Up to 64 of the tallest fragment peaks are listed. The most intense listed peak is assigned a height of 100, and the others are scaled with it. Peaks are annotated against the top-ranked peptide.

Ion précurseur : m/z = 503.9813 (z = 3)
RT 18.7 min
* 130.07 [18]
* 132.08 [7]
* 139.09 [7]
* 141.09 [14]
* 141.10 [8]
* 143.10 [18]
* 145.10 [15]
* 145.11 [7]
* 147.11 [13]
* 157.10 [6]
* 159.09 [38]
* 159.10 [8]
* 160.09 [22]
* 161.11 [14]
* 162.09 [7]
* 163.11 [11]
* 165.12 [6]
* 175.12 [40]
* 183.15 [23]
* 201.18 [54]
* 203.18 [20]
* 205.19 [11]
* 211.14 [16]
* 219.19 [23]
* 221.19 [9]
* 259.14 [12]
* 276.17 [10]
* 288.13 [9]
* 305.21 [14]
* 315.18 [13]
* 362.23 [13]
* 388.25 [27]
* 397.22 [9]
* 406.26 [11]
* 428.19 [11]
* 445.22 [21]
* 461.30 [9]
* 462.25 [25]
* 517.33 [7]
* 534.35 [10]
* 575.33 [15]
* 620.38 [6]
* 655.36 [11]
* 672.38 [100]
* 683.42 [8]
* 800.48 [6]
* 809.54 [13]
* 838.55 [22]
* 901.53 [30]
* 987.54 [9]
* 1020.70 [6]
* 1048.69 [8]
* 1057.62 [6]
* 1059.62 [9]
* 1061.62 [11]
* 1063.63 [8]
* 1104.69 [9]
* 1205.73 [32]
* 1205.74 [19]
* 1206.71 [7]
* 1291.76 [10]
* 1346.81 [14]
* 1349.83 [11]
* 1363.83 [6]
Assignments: {"175.12": "y1+", "276.17": "y2+", "462.25": "y3+", "575.33": "y4+", "672.38": "y5+", "1104.69": "y6+", "406.26": "b1+", "838.55": "b2+", "1048.69": "b4+", "259.14": "y2-NH3+", "445.22": "y3-NH3+", "655.36": "y5-NH3+", "1020.70": "a4+", "397.22": "int(PIW)", "159.09": "immonium W", "305.21": "intact tag"}
Candidate peptides:
#1 [iTRAQ8plex]-TK[iTRAQ8plex]PIWTR - very strong
Matched intensity: 35% | Backbone bonds with an ion: 6 of 6 | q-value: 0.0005 | Neutral mass: 1508.922 Da | Order not shown by the fragments: none

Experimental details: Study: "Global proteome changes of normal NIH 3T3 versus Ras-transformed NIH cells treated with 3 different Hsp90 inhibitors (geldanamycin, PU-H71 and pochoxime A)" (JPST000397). The sample analysed here came from Mus musculus. Conditions of this sample: material: cultured fibroblast cells; time: 24 h treatment; medium: DMEM with 10% fetal bovine serum; mixed in run: normal NIH-3T3 and Ras-transformed NIH-3T3 cells treated with vehicle (DMSO), geldanamycin, PU-H71 or pochoxime A. The sample was digested using trypsin. The mass spectrometer was TripleTOF 5600.